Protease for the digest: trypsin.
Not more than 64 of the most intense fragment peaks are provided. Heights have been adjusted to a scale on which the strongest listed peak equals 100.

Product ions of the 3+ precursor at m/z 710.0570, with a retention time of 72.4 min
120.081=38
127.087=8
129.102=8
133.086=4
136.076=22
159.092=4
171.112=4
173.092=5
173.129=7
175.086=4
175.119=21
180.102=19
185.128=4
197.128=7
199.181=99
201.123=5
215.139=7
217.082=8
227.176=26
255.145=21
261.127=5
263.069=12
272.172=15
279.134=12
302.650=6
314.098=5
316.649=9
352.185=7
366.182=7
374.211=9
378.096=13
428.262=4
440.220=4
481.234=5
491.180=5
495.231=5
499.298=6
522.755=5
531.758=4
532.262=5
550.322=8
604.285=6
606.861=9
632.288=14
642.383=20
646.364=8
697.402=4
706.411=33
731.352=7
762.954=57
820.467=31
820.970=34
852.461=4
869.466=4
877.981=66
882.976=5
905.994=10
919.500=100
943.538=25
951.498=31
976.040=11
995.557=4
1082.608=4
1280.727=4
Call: LLM[+15.9949]DDIQALRPTVFAGVPR (50%) or LIM[+15.9949]DDIQALRPTVFAGVPR (50%)
Measured neutral mass: 2127.149 Da
Assignments under the best match: 175.119 y1 | 272.172 y2 | 428.262 y4 | 499.298 y5 | 646.364 y6 | 943.538 y9 | 550.322 y10^2 | 606.861 y11^2 | 642.383 y12^2 | 706.411 y13^2 | 762.954 y14^2 | 820.467 y15^2 | 877.981 y16^2 | 951.498 y17^2 | 227.176 b2 | 374.211 b3 | 255.145 y2-17 | 1082.608 y10-17 | 697.402 y13-18^2 | 869.466 y16-17^2 | 919.500 y17-64^2 | 199.181 a2 | 173.129 int(TV-28) | 185.128 int(AL) | 197.128 int(VP) | 201.123 int(TV) | 261.127 int(LM[+15.9949]) | 263.069 int(M[+15.9949]D) | 378.096 int(M[+15.9949]DD) | 491.180 int(LM[+15.9949]DD) | 120.081 Imm-F | 820.970 y15^2+i